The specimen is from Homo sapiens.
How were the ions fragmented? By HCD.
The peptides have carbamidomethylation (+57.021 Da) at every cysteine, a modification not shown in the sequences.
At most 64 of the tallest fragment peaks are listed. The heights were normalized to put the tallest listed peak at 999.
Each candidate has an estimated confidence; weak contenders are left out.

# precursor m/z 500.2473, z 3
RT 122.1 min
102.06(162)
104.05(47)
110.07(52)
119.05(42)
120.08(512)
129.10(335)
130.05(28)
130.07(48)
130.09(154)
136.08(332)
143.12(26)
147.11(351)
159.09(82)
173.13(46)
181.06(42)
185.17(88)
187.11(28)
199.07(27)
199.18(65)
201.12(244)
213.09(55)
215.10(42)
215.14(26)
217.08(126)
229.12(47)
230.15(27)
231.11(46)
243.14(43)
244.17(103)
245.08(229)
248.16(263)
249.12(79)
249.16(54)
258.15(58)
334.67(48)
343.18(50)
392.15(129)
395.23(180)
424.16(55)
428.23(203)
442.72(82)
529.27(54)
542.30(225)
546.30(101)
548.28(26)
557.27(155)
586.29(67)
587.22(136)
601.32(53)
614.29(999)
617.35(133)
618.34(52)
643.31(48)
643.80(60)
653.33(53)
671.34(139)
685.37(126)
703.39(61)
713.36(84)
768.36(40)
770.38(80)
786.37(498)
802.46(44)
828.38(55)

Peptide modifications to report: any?
No.

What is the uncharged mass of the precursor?
1497.720 Da. Working: subtract the proton mass 1.00728 from the m/z, then multiply by 3.

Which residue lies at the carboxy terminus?
K (lysine).

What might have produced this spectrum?
1. GRVDEGVDEFFTK, probability 99%

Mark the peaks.
b6 614.29 | immonium F 120.08 | y6 786.37 | y1 147.11 | y1-18 129.10 | y2 248.16 | int. DE 245.08 | y4 542.30 | b4 428.23 | y3 395.23 | immonium E 102.06 | b5 557.27 | y1-17 130.09 | y5 671.34 | int. DEF 392.15 | int. DE-28 217.08 | a7 685.37 | b7 713.36 | int. FT 249.12 | a6 586.29 | b8 828.38 | y5-18 653.33 | y11^2+ 643.31 | int. FT-18 231.11 | int. VD 215.10 | y6-18 768.36 | int. VD-28 187.11 | y2-18 230.15

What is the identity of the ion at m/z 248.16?
The ion y2 gives the peak at m/z 248.16; it corresponds to the last 2 residues (TK), charge 1+.

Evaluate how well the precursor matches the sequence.
The expected m/z is 500.2439, making the error +6.7 ppm.